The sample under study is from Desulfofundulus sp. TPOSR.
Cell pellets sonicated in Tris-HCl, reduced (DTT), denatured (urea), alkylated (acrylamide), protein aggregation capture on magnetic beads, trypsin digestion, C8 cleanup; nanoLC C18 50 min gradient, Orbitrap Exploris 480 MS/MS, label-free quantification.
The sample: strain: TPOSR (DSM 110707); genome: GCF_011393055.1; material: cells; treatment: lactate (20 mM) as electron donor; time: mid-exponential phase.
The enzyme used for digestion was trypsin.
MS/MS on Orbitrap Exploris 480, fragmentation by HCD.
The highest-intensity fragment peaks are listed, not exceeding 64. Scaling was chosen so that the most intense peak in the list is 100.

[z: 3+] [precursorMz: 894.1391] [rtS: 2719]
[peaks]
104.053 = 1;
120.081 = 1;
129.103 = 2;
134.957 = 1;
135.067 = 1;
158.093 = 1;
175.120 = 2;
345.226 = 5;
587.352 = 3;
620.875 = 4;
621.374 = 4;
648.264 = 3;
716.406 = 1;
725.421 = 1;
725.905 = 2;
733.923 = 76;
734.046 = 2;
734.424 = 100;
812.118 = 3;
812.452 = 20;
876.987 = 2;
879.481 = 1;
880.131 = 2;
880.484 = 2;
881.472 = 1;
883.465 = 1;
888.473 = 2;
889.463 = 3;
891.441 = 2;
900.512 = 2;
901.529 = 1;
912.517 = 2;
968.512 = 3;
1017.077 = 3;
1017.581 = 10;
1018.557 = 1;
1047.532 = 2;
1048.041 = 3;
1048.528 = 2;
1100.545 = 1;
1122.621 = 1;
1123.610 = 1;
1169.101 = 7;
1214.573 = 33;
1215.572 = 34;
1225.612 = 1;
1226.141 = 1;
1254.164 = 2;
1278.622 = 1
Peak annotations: 175.120: y1 +R, 345.226: y3 +LG, 587.352: y5 +LE, 900.512: y8 +AIE, 620.875: y11++ +IAR, 733.923: y13++ +PE, 1017.077: y19++, 812.118: y22+++ +MNR, 648.264: b5, 1214.573: b11, 1047.532: b19++, 158.093: y1-NH3, 812.452: y7-NH3, 104.053: M immonium, 621.374: y11++ isotope, 734.424: y13++ isotope, 1048.041: b19++ isotope, 1215.572: b11 isotope
Sequence: MDMNRPLAAVDPEIARAIELELGR
P(correct): 90%
Modified residues: none | Calculated monoisotopic mass: 2679.3836 Da | Precursor mass error: +4.4 ppm | Backbone bonds with an ion: 8 of 23 | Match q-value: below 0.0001 | Measured neutral mass: 2679.395 Da | Order not fixed by the main ion series: M1-D2, M3-R5, P6-D11, P12-E13, I14-R16, A17-E19, L20-E21, L22-G23